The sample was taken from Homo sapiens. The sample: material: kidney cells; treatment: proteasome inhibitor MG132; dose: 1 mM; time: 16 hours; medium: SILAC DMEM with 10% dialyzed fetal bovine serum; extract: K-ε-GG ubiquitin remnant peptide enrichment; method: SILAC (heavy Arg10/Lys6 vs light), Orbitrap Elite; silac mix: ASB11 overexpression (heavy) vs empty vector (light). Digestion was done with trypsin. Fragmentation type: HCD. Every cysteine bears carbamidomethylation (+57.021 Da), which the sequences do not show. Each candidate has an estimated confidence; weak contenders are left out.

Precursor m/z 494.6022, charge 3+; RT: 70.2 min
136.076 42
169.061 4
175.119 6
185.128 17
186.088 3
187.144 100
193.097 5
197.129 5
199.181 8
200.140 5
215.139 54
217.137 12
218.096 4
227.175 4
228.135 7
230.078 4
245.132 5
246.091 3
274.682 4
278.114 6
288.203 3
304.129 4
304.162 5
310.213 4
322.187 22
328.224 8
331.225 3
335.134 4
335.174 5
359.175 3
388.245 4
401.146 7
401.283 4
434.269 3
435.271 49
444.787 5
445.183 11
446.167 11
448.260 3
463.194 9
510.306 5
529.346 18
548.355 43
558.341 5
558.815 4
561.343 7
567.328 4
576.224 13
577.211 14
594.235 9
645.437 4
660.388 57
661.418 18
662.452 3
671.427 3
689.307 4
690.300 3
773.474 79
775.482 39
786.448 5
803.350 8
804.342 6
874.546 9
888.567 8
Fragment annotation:
185.128 y1
322.187 y2
435.271 y3
548.355 y4
274.682 y4²⁺
331.225 y5²⁺
775.482 y6
388.245 y6²⁺
888.567 y7
444.787 y7²⁺
510.306 y8²⁺
567.328 y9²⁺
186.088 b2
463.194 b4
594.235 b5
558.815 y9-NH3²⁺
169.061 b2-NH3
445.183 b4-H2O
446.167 b4-NH3
576.224 b5-H2O
577.211 b5-NH3
689.307 b6-H2O
803.350 b7-H2O
804.342 b7-NH3
199.181 int. LL-CO
200.140 int. LN-CO
217.137 int. ML-CO
218.096 int. NM-CO
227.175 int. LL
228.135 int. LN
245.132 int. ML
246.091 int. NM
278.114 int. YN
335.134 int. GYN
359.175 int. NML
136.076 imm(Y)
690.300 b6-H2O+i
Likeliest peptide: QGYNMLNLLIHR(+10)
Conf.: very high
Alternative assignments: none
Mods: a heavy SILAC label on R12; Formula: C59[13C]6H106N16[15N]4O17S; Error: -0.0 ppm; Matched intensity: 49%; Cleavages seen: 10 of 11; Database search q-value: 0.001; Source protein: Pre-mRNA-processing-splicing factor 8 (PRPF8, Q6P2Q9); Position in protein: 499-510; Stretches of unproven order: Q1-G2